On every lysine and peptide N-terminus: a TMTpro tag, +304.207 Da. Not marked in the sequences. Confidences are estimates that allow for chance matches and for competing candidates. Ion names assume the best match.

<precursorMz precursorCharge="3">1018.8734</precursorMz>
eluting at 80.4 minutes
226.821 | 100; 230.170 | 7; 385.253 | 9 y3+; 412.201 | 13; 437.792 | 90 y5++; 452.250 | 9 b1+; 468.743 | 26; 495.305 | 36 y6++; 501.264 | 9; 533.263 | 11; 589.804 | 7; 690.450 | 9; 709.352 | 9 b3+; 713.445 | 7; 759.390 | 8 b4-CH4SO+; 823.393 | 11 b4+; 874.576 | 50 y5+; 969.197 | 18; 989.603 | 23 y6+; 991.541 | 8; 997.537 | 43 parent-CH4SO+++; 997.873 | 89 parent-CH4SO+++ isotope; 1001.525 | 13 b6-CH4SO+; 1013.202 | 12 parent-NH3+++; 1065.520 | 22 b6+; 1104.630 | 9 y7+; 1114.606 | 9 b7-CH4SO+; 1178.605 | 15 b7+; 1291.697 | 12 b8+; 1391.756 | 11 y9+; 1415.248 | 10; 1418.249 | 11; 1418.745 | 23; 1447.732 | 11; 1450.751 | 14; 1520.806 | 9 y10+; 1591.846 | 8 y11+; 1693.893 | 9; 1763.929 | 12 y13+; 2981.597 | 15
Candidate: M[Oxidation]EQNLELLATAETWDN[Deamidated]GKPIR
Conf.: firm, 99%
Modified residues: oxidation on M1 and deamidation on N16; Molecular formula: C121[13C]14H218N30[15N]4O43S; Mass error: -0.2 ppm; Explained intensity: 63%; Backbone bonds with an ion: 13 of 20; Precursor neutral mass: 3053.598 Da

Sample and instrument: Protease for the digest: trypsin. Instrument of acquisition: Orbitrap Fusion Lumos.